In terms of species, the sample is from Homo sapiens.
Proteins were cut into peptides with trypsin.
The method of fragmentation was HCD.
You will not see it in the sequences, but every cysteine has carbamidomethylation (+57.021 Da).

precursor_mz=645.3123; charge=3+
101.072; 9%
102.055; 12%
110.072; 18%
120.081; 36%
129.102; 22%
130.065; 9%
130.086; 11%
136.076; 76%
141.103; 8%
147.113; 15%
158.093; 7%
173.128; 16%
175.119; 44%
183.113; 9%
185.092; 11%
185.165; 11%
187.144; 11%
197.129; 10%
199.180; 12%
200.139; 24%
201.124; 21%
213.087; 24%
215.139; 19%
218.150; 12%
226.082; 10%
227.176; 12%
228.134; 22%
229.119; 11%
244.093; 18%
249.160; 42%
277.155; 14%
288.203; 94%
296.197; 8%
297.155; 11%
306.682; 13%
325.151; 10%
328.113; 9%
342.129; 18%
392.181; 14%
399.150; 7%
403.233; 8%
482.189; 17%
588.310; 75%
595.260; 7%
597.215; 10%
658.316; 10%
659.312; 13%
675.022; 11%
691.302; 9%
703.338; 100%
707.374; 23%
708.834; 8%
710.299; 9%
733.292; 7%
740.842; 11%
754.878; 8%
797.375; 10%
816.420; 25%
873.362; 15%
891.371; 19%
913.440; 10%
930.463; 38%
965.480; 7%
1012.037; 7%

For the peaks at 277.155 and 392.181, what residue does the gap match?
The match is aspartate (D): gap 115.026, residue mass 115.027.

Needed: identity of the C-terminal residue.
It is arginine (R).

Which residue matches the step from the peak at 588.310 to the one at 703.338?
A difference of 115.028 is observed; it matches aspartate (D), residue mass 115.027.

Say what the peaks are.
175.119: y1 +R
288.203: y2 +I
403.233: y3 +D
588.310: y5 +GQ
703.338: y6 +D
816.420: y7 +I
930.463: y8 +N
277.155: b2 +LY
392.181: b3 +D
891.371: b8
158.093: y1-NH3
913.440: y8-NH3
873.362: b8-H2O
249.160: a2
185.092: int. DP-CO
187.144: int. TI-CO
197.129: int. TI-H2O
200.139: int. IN-CO
201.124: int. ID-CO
213.087: int. DP
215.139: int. TI
228.134: int. IN
229.119: int. ID
244.093: int. QD
328.113: int. DPD
342.129: int. PDE
399.150: int. PDEG
101.072: imm Q
102.055: imm E
136.076: imm Y

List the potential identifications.
LYDPDEGTINIDGQDIR (near certain, 99%)

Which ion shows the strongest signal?
mz=703.338; ion=y6; description=the last 6 residues (DGQDIR), charge 1+

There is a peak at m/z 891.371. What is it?
What appears at m/z 891.371 is b8, namely the first 8 residues (LYDPDEGT), charge 1+.